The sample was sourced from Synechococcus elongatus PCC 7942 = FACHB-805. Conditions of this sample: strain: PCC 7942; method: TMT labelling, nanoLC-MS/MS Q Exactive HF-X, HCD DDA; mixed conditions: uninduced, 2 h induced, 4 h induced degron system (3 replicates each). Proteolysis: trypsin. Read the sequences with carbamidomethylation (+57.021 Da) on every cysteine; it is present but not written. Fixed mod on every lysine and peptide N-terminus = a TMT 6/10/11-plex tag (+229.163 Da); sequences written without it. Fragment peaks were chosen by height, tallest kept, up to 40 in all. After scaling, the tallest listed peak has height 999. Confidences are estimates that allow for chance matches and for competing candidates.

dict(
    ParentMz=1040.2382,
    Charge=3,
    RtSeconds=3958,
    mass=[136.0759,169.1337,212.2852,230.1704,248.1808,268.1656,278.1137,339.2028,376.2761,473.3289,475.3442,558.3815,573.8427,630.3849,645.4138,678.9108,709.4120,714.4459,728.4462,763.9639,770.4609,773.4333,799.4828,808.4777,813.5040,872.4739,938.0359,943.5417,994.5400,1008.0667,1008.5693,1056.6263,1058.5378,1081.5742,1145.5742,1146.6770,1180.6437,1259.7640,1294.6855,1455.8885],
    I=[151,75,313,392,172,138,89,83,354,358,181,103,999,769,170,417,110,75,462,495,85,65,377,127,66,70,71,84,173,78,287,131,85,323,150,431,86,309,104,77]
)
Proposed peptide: IKETTDLPVAAYNVSGEYSM[Oxidation]VK
Match confidence: 99%
Molecular formula: C131[13C]12H231N28[15N]3O43S; Error: +1.6 ppm; Explained intensity: 80%; Cleavages seen: 13 of 21; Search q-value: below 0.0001; Source protein: Delta-aminolevulinic acid dehydratase (hemB, P43087); Protein positions: 263-284; Species: Synechococcus elongatus; Residues whose order the peaks leave open: I1-D6, Y12-N13, G16-E17, S19-M20
Matched peaks: 136.0759 imm(Y), 230.1704 intact tag, 268.1656 int PVA, 278.1137 int YN, 339.2028 int PVAA, 376.2761 y_1, 475.3442 y_2, 558.3815 y_3-CH4SO, 573.8427 b_6++, 630.3849 b_7++, 645.4138 y_4-CH4SO, 678.9108 b_8++, 709.4120 y_4, 728.4462 b_9++, 763.9639 b_10++, 799.4828 b_11++, 808.4777 y_5-CH4SO, 872.4739 y_5, 938.0359 b_13++, 994.5400 y_7-CH4SO, 1058.5378 y_7, 1081.5742 y_8-CH4SO, 1145.5742 y_8, 1146.6770 b_6, 1180.6437 y_9-CH4SO, 1259.7640 b_7, 1294.6855 y_10-CH4SO, 1455.8885 b_9